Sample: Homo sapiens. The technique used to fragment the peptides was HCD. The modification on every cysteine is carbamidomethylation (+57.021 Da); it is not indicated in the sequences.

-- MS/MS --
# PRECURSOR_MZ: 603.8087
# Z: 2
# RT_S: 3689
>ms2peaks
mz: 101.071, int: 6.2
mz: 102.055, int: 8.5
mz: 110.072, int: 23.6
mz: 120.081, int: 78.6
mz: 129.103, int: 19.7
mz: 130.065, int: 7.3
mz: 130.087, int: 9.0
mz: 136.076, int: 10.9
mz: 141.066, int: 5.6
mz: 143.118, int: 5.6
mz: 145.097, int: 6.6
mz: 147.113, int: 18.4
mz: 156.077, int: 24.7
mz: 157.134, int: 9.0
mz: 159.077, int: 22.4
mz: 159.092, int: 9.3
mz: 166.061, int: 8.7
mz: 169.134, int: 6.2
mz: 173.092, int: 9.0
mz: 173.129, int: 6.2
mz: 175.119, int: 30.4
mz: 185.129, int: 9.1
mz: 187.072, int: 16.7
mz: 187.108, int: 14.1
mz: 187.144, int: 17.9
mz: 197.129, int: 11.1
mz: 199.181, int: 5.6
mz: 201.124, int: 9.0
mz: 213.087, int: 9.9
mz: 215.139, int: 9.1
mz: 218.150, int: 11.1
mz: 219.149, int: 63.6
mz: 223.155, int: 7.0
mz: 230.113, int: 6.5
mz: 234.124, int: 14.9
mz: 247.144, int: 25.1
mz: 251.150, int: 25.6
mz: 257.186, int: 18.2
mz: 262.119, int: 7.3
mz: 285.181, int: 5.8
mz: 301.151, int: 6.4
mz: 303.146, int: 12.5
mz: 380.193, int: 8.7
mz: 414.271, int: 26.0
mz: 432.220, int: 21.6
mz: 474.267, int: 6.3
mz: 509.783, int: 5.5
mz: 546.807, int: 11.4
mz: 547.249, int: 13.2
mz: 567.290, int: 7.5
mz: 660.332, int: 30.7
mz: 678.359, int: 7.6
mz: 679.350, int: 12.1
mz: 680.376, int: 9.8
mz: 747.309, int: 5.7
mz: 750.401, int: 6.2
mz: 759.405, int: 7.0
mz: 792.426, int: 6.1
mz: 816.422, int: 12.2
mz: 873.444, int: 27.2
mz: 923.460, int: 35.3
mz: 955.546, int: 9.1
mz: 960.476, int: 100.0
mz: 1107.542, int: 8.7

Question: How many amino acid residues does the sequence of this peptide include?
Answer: The peptide is 12 residues long.

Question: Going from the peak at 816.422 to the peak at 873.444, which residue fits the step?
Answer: gap=57.022; residue=glycine (G); residue mass=57.021

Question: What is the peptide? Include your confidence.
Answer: {"VFSGGVLDAADR": 0.99}

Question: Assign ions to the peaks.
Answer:
Imm-F	120.081
int(DA-CO)	159.077
y1	175.119
int(DA)	187.072
a2	219.149
b2	247.144
int(SGGV)	301.151
y4	432.220
y5	547.249
y6	660.332
y7	759.405
y8	816.422
y9	873.444
y10	960.476
y11	1107.542

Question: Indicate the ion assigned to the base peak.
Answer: m/z 960.476 is y10: the last 10 residues (SGGVLDAADR), charge 1+.

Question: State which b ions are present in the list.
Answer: b2.

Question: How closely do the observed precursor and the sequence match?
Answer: Compared with the calculated m/z (603.8093), the error amounts to -1.0 ppm.

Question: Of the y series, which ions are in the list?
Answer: y1, y4, y5, y6, y7, y8, y9, y10 and y11.